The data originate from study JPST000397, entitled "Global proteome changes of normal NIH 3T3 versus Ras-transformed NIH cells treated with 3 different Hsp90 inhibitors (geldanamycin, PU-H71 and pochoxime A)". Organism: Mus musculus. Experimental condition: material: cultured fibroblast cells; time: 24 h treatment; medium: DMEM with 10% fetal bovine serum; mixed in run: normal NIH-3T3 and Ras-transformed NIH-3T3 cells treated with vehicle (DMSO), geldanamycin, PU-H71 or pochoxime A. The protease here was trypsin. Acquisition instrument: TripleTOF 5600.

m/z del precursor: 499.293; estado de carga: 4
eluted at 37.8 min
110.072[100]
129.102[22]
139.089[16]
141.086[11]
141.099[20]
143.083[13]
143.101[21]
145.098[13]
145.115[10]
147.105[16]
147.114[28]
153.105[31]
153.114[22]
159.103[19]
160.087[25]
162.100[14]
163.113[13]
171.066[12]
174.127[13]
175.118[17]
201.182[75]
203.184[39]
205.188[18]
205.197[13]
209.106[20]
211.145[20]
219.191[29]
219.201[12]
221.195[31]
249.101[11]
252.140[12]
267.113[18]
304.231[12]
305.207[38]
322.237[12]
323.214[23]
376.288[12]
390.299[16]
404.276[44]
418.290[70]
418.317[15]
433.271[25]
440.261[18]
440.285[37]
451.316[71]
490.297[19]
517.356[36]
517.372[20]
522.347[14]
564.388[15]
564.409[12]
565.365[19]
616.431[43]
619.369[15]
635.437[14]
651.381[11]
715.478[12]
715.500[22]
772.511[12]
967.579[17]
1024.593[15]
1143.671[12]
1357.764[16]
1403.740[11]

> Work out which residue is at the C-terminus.
Residue: lysine (K).

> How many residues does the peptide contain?
Length: 12 residues.

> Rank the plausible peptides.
{"[iTRAQ8plex]-IFQTDIAEHALK[iTRAQ8plex]": 0.99}

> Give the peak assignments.
imm H (110.072); a1 (390.299); b1 (418.290); y1 (451.316); y2 (564.409); b2 (565.365); y3 (635.437); y9^2 (651.381); y4 (772.511)